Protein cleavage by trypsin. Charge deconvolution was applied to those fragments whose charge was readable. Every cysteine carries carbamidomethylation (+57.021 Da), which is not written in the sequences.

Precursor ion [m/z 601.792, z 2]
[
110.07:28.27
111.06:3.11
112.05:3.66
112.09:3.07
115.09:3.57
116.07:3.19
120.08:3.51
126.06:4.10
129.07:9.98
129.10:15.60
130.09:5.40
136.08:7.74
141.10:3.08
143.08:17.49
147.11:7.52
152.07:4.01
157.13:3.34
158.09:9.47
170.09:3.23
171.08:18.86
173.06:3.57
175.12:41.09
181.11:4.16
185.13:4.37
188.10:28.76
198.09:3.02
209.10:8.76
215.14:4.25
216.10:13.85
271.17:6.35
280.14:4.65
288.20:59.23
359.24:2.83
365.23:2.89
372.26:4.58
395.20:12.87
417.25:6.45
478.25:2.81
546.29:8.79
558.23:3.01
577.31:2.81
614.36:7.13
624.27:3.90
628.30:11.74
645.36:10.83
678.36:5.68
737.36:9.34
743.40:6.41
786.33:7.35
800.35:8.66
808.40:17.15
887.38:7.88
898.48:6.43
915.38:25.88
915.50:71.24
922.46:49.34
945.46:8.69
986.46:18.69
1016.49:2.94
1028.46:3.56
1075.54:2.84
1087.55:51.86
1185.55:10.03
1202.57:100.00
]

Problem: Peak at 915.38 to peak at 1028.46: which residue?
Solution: Gap: 113.08 | Match: leucine or isoleucine (L/I) | Residue mass: 113.08

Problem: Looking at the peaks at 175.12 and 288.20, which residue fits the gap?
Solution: That is a gap of 113.08, so it matches leucine or isoleucine (L/I) (residue mass 113.08).

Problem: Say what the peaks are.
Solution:
175.12: y1
288.20: y2
417.25: y3
546.29: y4
645.36: y5
915.50: y7
1087.55: y9
173.06: b2
558.23: b5
915.38: b8
1028.46: b9
158.09: y1-NH3
271.17: y2-NH3
898.48: y7-NH3
887.38: a8
1202.57: precursor
112.09: R-NH3 immonium

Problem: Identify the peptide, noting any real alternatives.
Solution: DGDNRVEEIR, probability 0.99

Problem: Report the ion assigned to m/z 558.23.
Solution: The peak at m/z 558.23 is b5: the first 5 residues (DGDNR), charge 1+.